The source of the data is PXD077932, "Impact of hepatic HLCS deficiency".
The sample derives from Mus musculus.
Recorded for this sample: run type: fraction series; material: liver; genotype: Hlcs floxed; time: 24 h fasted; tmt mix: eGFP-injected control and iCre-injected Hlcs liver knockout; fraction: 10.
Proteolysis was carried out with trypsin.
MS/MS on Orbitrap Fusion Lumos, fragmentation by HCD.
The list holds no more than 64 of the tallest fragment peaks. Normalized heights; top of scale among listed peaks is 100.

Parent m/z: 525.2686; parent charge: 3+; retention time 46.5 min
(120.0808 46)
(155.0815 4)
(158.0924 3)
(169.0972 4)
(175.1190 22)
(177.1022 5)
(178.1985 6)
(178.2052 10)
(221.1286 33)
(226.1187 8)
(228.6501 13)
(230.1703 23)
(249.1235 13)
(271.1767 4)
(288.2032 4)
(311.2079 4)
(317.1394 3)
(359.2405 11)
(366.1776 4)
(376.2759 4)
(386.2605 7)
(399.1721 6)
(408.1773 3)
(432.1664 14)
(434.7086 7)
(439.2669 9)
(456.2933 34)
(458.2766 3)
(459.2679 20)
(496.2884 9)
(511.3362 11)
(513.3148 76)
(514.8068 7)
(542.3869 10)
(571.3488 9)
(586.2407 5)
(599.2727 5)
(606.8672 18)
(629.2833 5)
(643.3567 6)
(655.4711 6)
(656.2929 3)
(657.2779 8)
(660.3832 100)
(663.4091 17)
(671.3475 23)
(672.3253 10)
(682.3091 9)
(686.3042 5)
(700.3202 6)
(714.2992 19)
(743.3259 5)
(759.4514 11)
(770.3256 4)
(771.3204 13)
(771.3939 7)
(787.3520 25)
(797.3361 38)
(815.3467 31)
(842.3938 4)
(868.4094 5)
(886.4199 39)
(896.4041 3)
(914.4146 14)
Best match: DC[Carbamidomethyl]RPGAGTVFGPALR
Probability: 99%
Mods: carbamidomethylation on C2 | Elemental formula: C67H108N22O20S | Explained intensity: 68% | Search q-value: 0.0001 | Protein: Steryl-sulfatase (Sts, P50427) | Location: 177-191 | Precursor neutral mass: 1572.784 Da | Order not fixed by the main ion series: D1-R3, P4-G5
Ions assigned:
175.1190	y1
288.2032	y2
359.2405	y3
456.2933	y4
228.6501	y4 2+
513.3148	y5
660.3832	y6
759.4514	y7
459.2679	y9 2+
432.1664	b3
586.2407	b5
657.2779	b6
714.2992	b7
815.3467	b8
408.1773	b8 2+
914.4146	b9
158.0924	y1-NH3
271.1767	y2-NH3
439.2669	y4-NH3
496.2884	y5-NH3
643.3567	y6-NH3
797.3361	b8-H2O
399.1721	b8-H2O 2+
896.4041	b9-H2O
599.2727	b12-H2O 2+
629.2833	a6
686.3042	a7
787.3520	a8
886.4199	a9
155.0815	int. PG
169.0972	int. PA
226.1187	int. PGA
317.1394	int. C[Carbamidomethyl]R
120.0808	imm F